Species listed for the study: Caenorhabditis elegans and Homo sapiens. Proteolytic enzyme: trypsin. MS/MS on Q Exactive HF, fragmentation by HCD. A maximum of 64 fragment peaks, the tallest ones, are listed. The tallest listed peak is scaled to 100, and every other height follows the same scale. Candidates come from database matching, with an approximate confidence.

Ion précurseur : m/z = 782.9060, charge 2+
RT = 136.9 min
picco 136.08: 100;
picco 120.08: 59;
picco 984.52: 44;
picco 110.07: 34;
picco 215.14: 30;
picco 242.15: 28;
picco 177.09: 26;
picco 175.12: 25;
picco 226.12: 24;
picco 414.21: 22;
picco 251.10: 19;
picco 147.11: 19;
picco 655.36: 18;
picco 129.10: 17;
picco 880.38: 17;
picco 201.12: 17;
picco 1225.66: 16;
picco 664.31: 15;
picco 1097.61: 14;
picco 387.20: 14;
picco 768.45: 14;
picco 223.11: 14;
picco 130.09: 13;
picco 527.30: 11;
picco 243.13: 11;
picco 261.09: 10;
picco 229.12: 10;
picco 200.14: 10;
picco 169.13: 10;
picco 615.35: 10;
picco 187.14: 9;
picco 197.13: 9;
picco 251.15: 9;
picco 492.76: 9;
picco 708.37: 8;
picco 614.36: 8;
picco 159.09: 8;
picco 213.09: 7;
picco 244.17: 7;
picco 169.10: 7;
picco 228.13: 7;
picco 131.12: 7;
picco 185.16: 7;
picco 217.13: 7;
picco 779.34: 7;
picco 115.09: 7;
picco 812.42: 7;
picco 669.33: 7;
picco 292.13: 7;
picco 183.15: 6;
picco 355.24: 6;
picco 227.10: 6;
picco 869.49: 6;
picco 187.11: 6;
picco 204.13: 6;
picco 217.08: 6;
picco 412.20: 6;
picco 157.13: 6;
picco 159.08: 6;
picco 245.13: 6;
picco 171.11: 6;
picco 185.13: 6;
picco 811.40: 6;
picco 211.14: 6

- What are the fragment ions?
  177.09 is y2, 414.21 is b3, 527.30 is b4, 655.36 is b5, 768.45 is b6, 869.49 is b7, 984.52 is b8, 492.76 is b8++, 1097.61 is b9, 1225.66 is b10, 159.08 is y2-H2O, 355.24 is internal LQL, 110.07 is H immonium, 136.08 is Y immonium

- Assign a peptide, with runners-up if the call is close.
  YIHLQLTDIQYSA
Assignment confidence: very high, 99%